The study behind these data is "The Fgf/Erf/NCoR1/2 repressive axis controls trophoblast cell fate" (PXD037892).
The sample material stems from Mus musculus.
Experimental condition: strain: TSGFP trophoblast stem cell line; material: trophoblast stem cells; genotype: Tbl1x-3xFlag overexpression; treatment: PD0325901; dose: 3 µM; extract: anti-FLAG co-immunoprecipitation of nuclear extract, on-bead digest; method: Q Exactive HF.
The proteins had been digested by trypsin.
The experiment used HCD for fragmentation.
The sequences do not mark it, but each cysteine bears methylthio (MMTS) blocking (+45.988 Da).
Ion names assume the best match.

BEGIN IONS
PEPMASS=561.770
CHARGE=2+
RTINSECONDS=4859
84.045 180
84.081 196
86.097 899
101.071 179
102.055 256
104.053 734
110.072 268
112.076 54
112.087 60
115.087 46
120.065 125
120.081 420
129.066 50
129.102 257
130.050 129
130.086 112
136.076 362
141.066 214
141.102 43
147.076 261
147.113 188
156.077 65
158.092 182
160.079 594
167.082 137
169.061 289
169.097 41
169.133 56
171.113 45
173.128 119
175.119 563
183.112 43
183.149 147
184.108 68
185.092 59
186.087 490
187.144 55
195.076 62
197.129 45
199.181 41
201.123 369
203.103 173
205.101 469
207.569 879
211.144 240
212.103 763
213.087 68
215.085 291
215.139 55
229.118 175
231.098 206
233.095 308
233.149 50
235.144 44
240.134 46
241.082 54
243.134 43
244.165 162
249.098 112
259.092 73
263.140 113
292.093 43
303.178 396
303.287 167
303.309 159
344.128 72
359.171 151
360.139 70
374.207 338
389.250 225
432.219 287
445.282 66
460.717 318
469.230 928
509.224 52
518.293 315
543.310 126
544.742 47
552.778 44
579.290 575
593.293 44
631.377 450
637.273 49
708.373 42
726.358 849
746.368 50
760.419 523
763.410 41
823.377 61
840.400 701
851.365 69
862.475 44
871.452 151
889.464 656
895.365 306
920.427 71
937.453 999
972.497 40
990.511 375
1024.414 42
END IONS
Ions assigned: [(175.12, "y1"), (303.18, "y2"), (432.22, "y3"), (579.29, "y4"), (726.36, "y5"), (840.40, "y6"), (937.45, "y7"), (469.23, "y7²⁺"), (186.09, "b2"), (823.38, "y6-NH3"), (920.43, "y7-NH3"), (460.72, "y7-NH3²⁺"), (169.06, "b2-NH3"), (158.09, "a2"), (359.17, "internal-PNF"), (84.05, "imm. E-H2O"), (101.07, "imm. Q"), (102.06, "imm. E"), (112.09, "imm. R-NH3"), (120.08, "imm. F")]
Top hit: ANPNFFEQR
P(correct): 99%
Modifications: none
Bond coverage: 7 of 8
Protein match: AF4/FMR2 family member 4 (Aff4, Q9ESC8)
Species: Mus musculus
Precursor neutral mass: 1121.525 Da
Order not shown by the fragments: A1-N2